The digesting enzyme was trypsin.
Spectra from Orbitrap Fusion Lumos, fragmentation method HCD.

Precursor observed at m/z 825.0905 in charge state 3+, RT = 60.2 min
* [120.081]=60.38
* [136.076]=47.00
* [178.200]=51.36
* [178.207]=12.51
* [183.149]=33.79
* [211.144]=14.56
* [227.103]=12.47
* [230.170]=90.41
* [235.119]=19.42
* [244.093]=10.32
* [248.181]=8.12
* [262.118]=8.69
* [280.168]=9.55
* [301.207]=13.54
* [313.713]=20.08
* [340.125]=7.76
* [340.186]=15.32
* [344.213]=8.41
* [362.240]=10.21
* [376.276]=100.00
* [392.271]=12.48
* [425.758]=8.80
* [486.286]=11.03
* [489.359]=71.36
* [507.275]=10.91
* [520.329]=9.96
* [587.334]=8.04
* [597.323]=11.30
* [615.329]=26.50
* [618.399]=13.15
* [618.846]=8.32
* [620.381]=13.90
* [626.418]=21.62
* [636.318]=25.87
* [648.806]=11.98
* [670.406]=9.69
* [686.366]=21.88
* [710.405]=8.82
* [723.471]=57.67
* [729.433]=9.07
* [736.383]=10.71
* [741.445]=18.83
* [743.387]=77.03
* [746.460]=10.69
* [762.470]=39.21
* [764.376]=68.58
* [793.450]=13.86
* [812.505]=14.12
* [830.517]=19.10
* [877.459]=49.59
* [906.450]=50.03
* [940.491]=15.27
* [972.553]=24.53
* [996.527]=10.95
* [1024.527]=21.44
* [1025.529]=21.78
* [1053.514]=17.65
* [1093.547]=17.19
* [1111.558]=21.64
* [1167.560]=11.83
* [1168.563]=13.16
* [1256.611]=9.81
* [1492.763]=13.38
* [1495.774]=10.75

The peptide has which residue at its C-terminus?
Lysine (K).

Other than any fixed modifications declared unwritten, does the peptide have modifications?
Yes. Modification(s): a TMT 6/10/11-plex tag on the N-terminus, oxidation on M9 and a TMT 6/10/11-plex tag on K16.

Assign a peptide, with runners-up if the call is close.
{"[+229.1629]-NYEQLFSYM[+15.9949]NSQPHLK[+229.1629]": 0.99}

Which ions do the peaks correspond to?
376.276 is y1, 489.359 is y2, 626.418 is y3, 313.713 is y3^2, 723.471 is y4, 362.240 is y4^2, 344.213 is b1, 507.275 is b2, 636.318 is b3, 764.376 is b4, 877.459 is b5, 1024.527 is b6, 1111.558 is b7, 1093.547 is b7-18, 1256.611 is b8-18, 736.383 is a4, 996.527 is a6, 235.119 is int PH, 120.081 is imm(F), 136.076 is imm(Y), 230.170 is cleaved tag, 1025.529 is b6 M+1

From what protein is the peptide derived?
Alpha-mannosidase 2 (Man2a1, P27046), residues 440 to 455.

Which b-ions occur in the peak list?
b1, b2, b3, b4, b5, b6 and b7.